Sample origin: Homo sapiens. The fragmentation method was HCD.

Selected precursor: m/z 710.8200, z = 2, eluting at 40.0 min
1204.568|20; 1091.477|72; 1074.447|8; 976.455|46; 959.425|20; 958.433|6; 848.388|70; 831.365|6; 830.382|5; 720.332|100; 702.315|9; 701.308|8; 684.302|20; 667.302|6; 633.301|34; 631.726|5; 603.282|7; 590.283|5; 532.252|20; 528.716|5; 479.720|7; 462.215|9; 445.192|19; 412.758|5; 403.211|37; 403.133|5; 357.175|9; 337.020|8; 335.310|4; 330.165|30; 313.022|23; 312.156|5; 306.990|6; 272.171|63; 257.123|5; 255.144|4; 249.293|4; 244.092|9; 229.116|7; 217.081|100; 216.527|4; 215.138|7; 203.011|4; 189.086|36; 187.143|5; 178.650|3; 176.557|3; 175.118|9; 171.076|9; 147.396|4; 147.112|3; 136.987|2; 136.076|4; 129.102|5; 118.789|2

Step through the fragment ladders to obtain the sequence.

The precursor appears at m/z 710.8200 with charge 2+; its neutral mass is 1419.625 Da.

In the y series, reading runs from the C-terminus and begins at water plus a proton (19.018):
y1 175.118: +156.100 = R
y2 272.171: +97.053 = P
y3 403.211: +131.040 = M
y4 532.252: +129.041 = E
y5 633.301: +101.049 = T
y6 720.332: +87.031 = S
y7 848.388: +128.056 = Q
y8 976.455: +128.067 = Q
y9 1091.477: +115.022 = D
y10 1204.568: +113.091 = L/I
From the end of the y ladder to the whole peptide (MH+): 216.06 = perhaps D + T, or E + S (order unknown)

In the b series, reading runs from the N-terminus and begins at a proton (1.007):
b2 217.081: +216.074 = perhaps D + T, or E + S (order unknown)
b3 330.165: +113.084 = L/I
b4 445.192: +115.027 = D
b6 701.308: +256.116 = a gap consistent with Q + Q

These singly charged ions give only part of the sequence: {216.074}LDQQSTEMPR. L = Leu or Ile.

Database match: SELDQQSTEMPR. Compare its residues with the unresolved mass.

216.074 Da is SE, whose residues add up to 216.075.
The peptide's calculated mass is 1419.630 Da.

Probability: 99%
Peak identities:
175.118	y1
272.171	y2
403.211	y3
532.252	y4
633.301	y5
720.332	y6
848.388	y7
976.455	y8
1091.477	y9
1204.568	y10
667.302	y11++
217.081	b2
330.165	b3
445.192	b4
701.308	b6
255.144	y2-NH3
830.382	y7-H2O
831.365	y7-NH3
958.433	y8-H2O
959.425	y8-NH3
479.720	y8-H2O++
1074.447	y9-NH3
312.156	b3-H2O
189.086	a2
229.116	int(LD)
244.092	int(DQ)
257.123	int(QQ)
357.175	int(LDQ)